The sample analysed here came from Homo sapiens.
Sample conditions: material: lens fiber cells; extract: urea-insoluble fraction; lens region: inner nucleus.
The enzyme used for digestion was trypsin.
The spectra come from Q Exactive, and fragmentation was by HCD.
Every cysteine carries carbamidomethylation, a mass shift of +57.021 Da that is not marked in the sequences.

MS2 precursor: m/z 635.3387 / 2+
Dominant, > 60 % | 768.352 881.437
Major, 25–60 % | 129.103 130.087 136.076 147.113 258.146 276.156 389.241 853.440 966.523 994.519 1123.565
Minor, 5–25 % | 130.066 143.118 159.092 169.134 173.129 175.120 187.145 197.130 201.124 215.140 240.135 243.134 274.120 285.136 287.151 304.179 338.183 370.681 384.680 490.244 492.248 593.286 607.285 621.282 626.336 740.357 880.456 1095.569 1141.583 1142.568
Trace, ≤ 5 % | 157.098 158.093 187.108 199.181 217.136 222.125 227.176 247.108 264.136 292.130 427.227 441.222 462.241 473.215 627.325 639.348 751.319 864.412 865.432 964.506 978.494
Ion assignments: y1-H2O (129.103); y1-NH3 (130.087); y1 (147.113); internal IL-CO (199.181); internal LE-CO (215.140); internal IL (227.176); internal LE (243.134); y2-H2O (258.146); y2 (276.156); b2-NH3 (287.151); b2 (304.179); b6^2 (384.680); y3 (389.241); b7^2 (441.222); b4-NH3 (473.215); b4 (490.244); a5 (593.286); b5 (621.282); precursor-H2O^2 (626.336); a6 (740.357); b6-NH3 (751.319); b6 (768.352); a7 (853.440); b7-NH3 (864.412); b7 (881.437); a8 (966.523); b8 (994.519); a9 (1095.569); b9 (1123.565)
Possible sequences:
  FRGEMFILEK (99%)
Modified residues: none | Cleavages seen: 7 of 9 | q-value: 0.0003 | Protein match: Beta-crystallin B1 (CRYBB1, P53674) | Position in protein: 109-118 | Taxon: Homo sapiens | Termini: one end was not made by the enzyme | Residues the ladder does not order: F1-R2, G3-E4